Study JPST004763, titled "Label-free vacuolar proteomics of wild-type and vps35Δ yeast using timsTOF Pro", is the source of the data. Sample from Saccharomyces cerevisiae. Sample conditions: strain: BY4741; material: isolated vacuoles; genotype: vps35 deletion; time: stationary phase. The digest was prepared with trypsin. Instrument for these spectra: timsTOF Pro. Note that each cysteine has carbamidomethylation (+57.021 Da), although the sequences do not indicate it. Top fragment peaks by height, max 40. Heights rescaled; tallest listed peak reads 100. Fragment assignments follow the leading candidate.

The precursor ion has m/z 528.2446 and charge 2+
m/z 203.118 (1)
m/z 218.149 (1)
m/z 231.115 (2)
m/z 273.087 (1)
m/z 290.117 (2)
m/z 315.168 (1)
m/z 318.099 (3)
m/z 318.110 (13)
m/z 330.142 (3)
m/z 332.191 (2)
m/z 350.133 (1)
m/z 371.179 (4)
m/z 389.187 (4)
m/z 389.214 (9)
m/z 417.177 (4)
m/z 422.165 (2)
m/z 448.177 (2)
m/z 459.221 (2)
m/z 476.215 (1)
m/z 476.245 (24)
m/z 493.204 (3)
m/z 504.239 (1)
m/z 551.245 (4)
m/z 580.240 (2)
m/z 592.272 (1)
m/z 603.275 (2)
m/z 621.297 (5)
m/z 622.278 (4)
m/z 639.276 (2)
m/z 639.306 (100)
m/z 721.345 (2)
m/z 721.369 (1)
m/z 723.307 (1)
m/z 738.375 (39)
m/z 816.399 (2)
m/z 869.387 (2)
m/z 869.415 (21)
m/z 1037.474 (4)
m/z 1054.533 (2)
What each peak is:
y6	639.306
y7	738.375
y5	476.245
y8	869.415
b3	318.110
y4	389.214
y6-H2O	621.297
b4	417.177
y6-NH3	622.278
a3	290.117
internal-YSGN	422.165
internal-MV	231.115
y7-NH3	721.345
b5	580.240
y5-NH3	459.221
y3	332.191
y3-NH3	315.168
internal-MV-CO	203.118
y2	218.149
Possible identities:
- GEMVYSGNAK, 99%
Mods: none
Calculated mass: 1054.4753 Da
Precursor error: -0.7 ppm
Matched intensity: 84%
Bonds covered: 7 of 9
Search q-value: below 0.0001
Protein's organism: Saccharomyces cerevisiae
Neutral mass: 1054.475 Da